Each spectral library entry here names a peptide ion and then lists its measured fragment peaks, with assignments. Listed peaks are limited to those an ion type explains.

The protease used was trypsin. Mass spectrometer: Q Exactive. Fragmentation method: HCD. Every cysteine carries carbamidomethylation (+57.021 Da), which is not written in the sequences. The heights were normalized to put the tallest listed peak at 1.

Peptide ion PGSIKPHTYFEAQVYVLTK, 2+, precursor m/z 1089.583
mass_to_charge:155.0811 | height:0.274 | assignment:b2
mass_to_charge:224.1024 | height:0.451 | assignment:b3-H2O
mass_to_charge:230.1494 | height:0.149 | assignment:y2-H2O
mass_to_charge:235.1184 | height:0.330 | assignment:internal PH
mass_to_charge:235.1434 | height:0.128 | assignment:internal VY-CO
mass_to_charge:242.1129 | height:1.000 | assignment:b3
mass_to_charge:242.1856 | height:0.134 | assignment:internal IK
mass_to_charge:248.1599 | height:0.547 | assignment:y2
mass_to_charge:263.1383 | height:0.174 | assignment:internal VY
mass_to_charge:327.2019 | height:0.936 | assignment:a4
mass_to_charge:337.1862 | height:0.550 | assignment:b4-H2O
mass_to_charge:355.1967 | height:0.676 | assignment:b4
mass_to_charge:361.2436 | height:0.546 | assignment:y3
mass_to_charge:460.3120 | height:0.292 | assignment:y4
mass_to_charge:483.2916 | height:0.589 | assignment:b5
mass_to_charge:623.3751 | height:0.271 | assignment:y5
mass_to_charge:629.3164 | height:0.127 | assignment:b11(2+)
mass_to_charge:664.8351 | height:0.189 | assignment:b12(2+)
mass_to_charge:717.4024 | height:0.136 | assignment:b7
mass_to_charge:719.8579 | height:0.109 | assignment:b13-H2O(2+)
mass_to_charge:720.3588 | height:0.125 | assignment:b13-H2O(2+) isotope
mass_to_charge:728.8630 | height:0.640 | assignment:b13(2+)
mass_to_charge:729.3643 | height:0.743 | assignment:b13(2+) isotope
mass_to_charge:778.3972 | height:0.501 | assignment:b14(2+)
mass_to_charge:778.8983 | height:0.728 | assignment:b14(2+) isotope
mass_to_charge:818.4506 | height:0.119 | assignment:b8
mass_to_charge:851.4230 | height:0.093 | assignment:b15-NH3(2+)
mass_to_charge:859.9287 | height:0.345 | assignment:b15(2+)
mass_to_charge:860.4301 | height:0.548 | assignment:b15(2+) isotope
mass_to_charge:909.4625 | height:0.161 | assignment:b16(2+)
mass_to_charge:909.9642 | height:0.317 | assignment:b16(2+) isotope
mass_to_charge:921.5378 | height:0.085 | assignment:y8
mass_to_charge:981.5134 | height:0.105 | assignment:b9
mass_to_charge:1081.0770 | height:0.178 | assignment:parent-NH3(2+)
mass_to_charge:1257.6245 | height:0.097 | assignment:b11
mass_to_charge:1328.6616 | height:0.096 | assignment:b12
mass_to_charge:1329.6632 | height:0.107 | assignment:b12 isotope
mass_to_charge:1456.7200 | height:0.137 | assignment:b13
mass_to_charge:1457.7236 | height:0.160 | assignment:b13 isotope
mass_to_charge:1461.7581 | height:0.092 | assignment:y12
mass_to_charge:1462.7626 | height:0.113 | assignment:y12 isotope
mass_to_charge:1555.7888 | height:0.134 | assignment:b14
mass_to_charge:1556.7910 | height:0.192 | assignment:b14 isotope
mass_to_charge:1695.8712 | height:0.514 | assignment:y14
mass_to_charge:1696.8738 | height:0.869 | assignment:y14 isotope
mass_to_charge:1718.8501 | height:0.113 | assignment:b15
mass_to_charge:1719.8544 | height:0.180 | assignment:b15 isotope
mass_to_charge:1817.9210 | height:0.090 | assignment:b16
Match confidence: 0.99